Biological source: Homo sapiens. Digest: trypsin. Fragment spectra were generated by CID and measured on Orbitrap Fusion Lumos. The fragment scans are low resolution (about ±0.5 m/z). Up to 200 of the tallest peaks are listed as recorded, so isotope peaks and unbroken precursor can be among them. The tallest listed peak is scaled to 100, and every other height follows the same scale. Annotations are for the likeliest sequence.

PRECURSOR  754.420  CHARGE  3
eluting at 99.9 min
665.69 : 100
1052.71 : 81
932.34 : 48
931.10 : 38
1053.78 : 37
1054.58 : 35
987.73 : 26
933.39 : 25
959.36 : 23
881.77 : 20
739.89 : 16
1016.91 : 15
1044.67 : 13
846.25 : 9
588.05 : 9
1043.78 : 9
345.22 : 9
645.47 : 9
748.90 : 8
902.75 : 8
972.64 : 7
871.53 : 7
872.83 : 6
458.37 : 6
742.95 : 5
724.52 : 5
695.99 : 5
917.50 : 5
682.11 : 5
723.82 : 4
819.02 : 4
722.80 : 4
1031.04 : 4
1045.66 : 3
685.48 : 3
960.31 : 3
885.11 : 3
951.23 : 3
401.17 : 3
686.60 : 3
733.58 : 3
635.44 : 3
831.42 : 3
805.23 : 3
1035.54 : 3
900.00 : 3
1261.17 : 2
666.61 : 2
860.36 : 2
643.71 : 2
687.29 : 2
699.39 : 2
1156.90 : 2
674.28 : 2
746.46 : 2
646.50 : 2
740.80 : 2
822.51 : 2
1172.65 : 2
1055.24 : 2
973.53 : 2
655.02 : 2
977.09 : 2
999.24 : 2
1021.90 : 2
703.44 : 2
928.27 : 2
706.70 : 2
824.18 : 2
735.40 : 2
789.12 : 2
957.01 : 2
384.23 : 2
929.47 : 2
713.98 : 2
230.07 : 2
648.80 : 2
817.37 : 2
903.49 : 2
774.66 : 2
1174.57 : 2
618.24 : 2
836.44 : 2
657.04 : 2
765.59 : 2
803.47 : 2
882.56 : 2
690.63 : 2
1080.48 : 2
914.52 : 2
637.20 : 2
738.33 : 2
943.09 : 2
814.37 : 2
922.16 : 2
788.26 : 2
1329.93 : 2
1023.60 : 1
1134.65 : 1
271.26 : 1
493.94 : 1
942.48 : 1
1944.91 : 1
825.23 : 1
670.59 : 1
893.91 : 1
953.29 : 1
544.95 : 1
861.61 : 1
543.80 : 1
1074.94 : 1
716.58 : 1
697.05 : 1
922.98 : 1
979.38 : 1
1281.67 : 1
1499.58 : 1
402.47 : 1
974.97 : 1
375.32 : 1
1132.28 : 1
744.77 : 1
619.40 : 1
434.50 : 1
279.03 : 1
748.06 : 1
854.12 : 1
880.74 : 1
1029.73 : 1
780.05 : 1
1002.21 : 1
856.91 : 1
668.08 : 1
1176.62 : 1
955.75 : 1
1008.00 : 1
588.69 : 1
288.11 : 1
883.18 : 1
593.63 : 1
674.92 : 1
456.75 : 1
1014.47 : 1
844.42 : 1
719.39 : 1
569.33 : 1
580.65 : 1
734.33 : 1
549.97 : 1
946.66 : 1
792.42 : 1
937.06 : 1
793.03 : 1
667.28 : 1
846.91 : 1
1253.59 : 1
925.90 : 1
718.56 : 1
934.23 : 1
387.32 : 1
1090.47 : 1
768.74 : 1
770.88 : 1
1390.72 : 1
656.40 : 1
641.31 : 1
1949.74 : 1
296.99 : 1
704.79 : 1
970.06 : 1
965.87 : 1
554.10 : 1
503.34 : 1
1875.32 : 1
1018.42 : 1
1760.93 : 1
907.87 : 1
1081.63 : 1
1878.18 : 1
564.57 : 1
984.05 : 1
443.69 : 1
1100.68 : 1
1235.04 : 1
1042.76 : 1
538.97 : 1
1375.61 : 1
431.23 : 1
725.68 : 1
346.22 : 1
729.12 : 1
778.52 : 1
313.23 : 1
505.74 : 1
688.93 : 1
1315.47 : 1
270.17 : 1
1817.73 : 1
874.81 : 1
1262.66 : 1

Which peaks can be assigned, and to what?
[(345.22, "b1"), (401.17, "y3"), (458.37, "b2"), (645.47, "b7^2+"), (665.69, "y9^2+"), (685.48, "y6"), (695.99, "b8^2+"), (722.80, "y10^2+"), (746.46, "b4"), (822.51, "y12^2+"), (846.25, "b10^2+"), (871.53, "y7"), (881.77, "b11^2+"), (902.75, "y13^2+"), (931.10, "b12^2+"), (932.34, "b6"), (933.39, "b6 isotope"), (959.36, "y14^2+"), (972.64, "y8"), (973.53, "y8 isotope"), (987.73, "b13^2+"), (1043.78, "b14^2+")]

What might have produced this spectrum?
1. [+229.1629]-DLC[+57.0215]QADK[+229.1629]TWNAVLLR: 0.99

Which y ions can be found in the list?
y3, y6, y7, y8, y9, y10, y12, y13 and y14.

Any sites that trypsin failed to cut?
Missed cleavage count: 1; located after K7.